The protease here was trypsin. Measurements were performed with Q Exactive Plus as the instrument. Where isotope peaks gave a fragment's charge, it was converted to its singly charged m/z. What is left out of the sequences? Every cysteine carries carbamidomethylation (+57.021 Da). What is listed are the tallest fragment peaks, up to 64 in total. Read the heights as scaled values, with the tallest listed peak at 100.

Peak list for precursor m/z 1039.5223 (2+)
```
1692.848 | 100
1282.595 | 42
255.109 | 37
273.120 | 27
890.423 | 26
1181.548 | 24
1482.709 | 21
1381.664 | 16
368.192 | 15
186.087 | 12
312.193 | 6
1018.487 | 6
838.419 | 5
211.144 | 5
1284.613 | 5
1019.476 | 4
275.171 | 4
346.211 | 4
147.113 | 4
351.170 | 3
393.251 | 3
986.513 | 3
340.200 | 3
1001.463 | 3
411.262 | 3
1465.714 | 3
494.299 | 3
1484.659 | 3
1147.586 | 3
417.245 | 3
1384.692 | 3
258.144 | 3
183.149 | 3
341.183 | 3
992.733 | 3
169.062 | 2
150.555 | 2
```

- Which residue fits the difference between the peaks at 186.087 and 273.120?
  The two peaks differ by 87.033; this matches serine (S), residue mass 87.032.

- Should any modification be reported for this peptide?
  No modification to report.

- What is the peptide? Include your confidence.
  GQSLPLTVTYQGESAEAAQK
Probability: 99%

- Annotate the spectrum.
  y1 = 147.11; b2-NH3 = 169.06; internal-LP-CO = 183.15; b2 = 186.09; internal-LP = 211.14; b3-H2O = 255.11; y2-NH3 = 258.14; b3 = 273.12; y2 = 275.17; internal-PLT = 312.19; y3 = 346.21; b4-H2O = 368.19; internal-SLPL = 411.26; y4 = 417.25; y16-NH3++ = 838.42; y9 = 890.42; y10-NH3 = 1001.46; y10 = 1018.49; y11 = 1181.55; y12 = 1282.60; y13 = 1381.66; y14 = 1482.71; y16 = 1692.85

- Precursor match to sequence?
  The theoretical value, m/z 1039.5237, yields a relative error of -1.3 ppm.